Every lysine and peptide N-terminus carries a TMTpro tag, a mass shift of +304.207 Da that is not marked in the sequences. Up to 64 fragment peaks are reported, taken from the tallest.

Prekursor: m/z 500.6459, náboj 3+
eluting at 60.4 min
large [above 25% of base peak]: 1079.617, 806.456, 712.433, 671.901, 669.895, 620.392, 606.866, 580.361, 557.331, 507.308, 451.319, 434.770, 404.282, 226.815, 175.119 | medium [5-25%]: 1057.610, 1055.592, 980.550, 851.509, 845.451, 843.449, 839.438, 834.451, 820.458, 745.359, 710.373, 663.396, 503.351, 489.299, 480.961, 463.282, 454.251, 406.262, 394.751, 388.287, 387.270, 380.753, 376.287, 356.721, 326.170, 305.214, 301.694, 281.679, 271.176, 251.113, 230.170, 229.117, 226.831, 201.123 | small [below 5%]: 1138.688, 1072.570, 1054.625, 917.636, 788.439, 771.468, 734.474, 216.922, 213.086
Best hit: VVERPDLVLR (99%)
Matched intensity: 30%
Bond coverage: 7 of 9
Protein: Uncharacterized protein (Bd3618, Q6MHD2)
Location: 125-134
Species: Bdellovibrio bacteriovorus
Neutral mass: 1498.916 Da
Order taken from the database: P5-L7
Annotated peaks:
175.119	y1+
387.270	y3+
712.433	y6+
356.721	y6++
434.770	y7++
404.282	b1+
503.351	b2+
394.751	b4++
557.331	b7++
606.866	b8++
271.176	y2-NH3+
851.509	y7-NH3+
980.550	y8-NH3+
1079.617	y9-NH3+
771.468	b4-NH3+
376.287	a1+
326.170	internal PDL
305.214	whole tag

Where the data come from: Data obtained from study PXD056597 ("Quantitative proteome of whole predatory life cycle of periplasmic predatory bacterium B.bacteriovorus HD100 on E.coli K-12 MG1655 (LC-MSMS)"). The sample comes from Bdellovibrio bacteriovorus HD100. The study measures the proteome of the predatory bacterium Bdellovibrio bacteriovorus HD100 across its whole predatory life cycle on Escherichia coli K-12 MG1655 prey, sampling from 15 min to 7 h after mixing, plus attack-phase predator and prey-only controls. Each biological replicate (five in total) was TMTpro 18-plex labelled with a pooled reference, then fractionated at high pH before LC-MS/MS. Conditions of this sample: strain: HD100 and K-12 MG1655; material: cell pellet; genotype: wild type; medium: Ca/HEPES buffer. The proteins underwent trypsin digestion. Source instrument: Orbitrap Fusion Lumos.